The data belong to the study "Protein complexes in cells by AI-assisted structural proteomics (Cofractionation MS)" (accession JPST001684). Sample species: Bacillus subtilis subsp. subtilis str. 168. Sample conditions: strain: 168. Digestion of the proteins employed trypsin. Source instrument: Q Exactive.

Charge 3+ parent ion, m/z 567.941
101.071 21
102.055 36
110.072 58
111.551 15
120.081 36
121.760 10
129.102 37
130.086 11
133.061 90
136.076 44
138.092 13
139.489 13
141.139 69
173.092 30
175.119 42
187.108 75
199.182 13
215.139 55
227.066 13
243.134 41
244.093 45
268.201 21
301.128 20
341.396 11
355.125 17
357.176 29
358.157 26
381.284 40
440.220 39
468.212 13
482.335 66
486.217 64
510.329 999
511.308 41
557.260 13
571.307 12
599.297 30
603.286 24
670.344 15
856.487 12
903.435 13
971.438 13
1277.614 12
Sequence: IEDQLAETAQYHGIN
P(correct): 0.99
Modified residues: none
Chemical formula: C73H112N20O27
Calculated monoisotopic mass: 1700.8006 Da
Bond coverage: 9 of 14
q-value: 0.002
Protein: Enolase (eno, P37869)
Location: 409-423
Species: Bacillus subtilis
Observed mass: 1700.801 Da
Specificity: one end was not made by the enzyme
Assignments:
101.071 21 Q immonium
102.055 36 E immonium
110.072 58 H immonium
111.551 15 ?
120.081 36 ?
121.760 10 ?
129.102 37 ?
130.086 11 ?
133.061 90 y1
136.076 44 Y immonium
138.092 13 ?
139.489 13 ?
141.139 69 ?
173.092 30 ?
175.119 42 ?
187.108 75 ?
199.182 13 ?
215.139 55 a2
227.066 13 ?
243.134 41 b2
244.093 45 ?
268.201 21 ?
301.128 20 ?
341.396 11 ?
355.125 17 ?
357.176 29 DQL internal
358.157 26 b3
381.284 40 ?
440.220 39 y4
468.212 13 b4-H2O
482.335 66 ?
486.217 64 b4
510.329 999 ?
511.308 41 ?
557.260 13 ?
571.307 12 a5
599.297 30 b5
603.286 24 y5
670.344 15 b6
856.487 12 ?
903.435 13 y8
971.438 13 ?
1277.614 12 ?